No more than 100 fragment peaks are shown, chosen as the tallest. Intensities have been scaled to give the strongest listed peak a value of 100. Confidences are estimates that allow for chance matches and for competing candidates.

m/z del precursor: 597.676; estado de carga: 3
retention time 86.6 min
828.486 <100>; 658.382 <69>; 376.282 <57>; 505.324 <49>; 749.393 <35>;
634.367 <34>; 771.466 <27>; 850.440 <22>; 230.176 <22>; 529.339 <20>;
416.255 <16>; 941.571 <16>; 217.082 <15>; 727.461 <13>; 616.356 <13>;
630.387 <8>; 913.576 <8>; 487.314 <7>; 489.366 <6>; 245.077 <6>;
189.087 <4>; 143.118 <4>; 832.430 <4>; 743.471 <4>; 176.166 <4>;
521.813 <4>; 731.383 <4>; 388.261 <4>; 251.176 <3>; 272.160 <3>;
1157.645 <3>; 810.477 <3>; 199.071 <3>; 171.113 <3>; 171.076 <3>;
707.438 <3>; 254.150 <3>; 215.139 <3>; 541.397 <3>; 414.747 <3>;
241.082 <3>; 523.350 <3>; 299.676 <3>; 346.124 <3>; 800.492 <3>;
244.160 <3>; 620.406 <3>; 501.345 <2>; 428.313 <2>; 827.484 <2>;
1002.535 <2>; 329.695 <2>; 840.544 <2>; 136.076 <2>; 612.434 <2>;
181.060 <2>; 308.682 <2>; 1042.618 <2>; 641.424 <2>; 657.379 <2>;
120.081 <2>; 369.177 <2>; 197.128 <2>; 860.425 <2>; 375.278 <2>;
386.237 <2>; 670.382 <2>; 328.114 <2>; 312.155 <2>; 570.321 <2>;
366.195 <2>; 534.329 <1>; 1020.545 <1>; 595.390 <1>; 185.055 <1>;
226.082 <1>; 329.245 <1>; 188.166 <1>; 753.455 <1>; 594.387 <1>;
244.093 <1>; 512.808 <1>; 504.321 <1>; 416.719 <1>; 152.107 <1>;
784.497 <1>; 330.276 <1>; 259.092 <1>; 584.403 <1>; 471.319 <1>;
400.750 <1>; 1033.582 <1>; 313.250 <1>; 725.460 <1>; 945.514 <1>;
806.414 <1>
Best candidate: [+229.1629]-WLELGLTDEEK[+229.1629] [99%]
Elemental formula: C76[13C]8H133N15[15N]2O25 | Matched intensity: 82% | Source protein: DNA-directed RNA polymerase subunit beta (rpoB, P0A8V4) | Location: 997-1007 | Taxon: Escherichia coli | Measured neutral mass: 1790.006 Da | Order not shown by the fragments: none
Annotated peaks: y1 = 376.282, y2 = 505.324, y3 = 634.367, y4 = 749.393, y5 = 850.440, y7 = 1020.545, b1 = 416.255, b2 = 529.339, b3 = 658.382, b4 = 771.466, b5 = 828.486, b6 = 941.571, b7 = 1042.618, b8 = 1157.645, y2-H2O = 487.314, y2-H2O++ = 244.160, y3-H2O = 616.356, y3-H2O++ = 308.682, y4-H2O = 731.383, y4-H2O++ = 366.195, y5-H2O = 832.430, y5-H2O++ = 416.719, y6-H2O = 945.514, y7-H2O = 1002.535, b4-H2O = 753.455, b5-H2O = 810.477, a1 = 388.261, a2 = 501.345, a3 = 630.387, a4 = 743.471, a5 = 800.492, a6 = 913.576, int(LG-CO) = 143.118, int(LG) = 171.113, int(TD-CO) = 189.087, int(LT-H2O) = 197.128, int(TD-H2O) = 199.071, int(LT) = 215.139, int(TD) = 217.082, int(EE-H2O) = 241.082, int(DE) = 245.077, int(GLT-H2O) = 254.150, int(EE) = 259.092, int(GLT) = 272.160, int(TDE-H2O) = 328.114, int(TDE) = 346.124

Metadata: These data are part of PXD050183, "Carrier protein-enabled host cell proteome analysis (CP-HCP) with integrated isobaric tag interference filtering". The sample was prepared from Escherichia coli. Recorded for this sample: strain: DH5-alpha; material: cell lysate digest; medium: LB broth. The enzyme used for digestion was trypsin. Instrument: Orbitrap Fusion (fragmentation by HCD).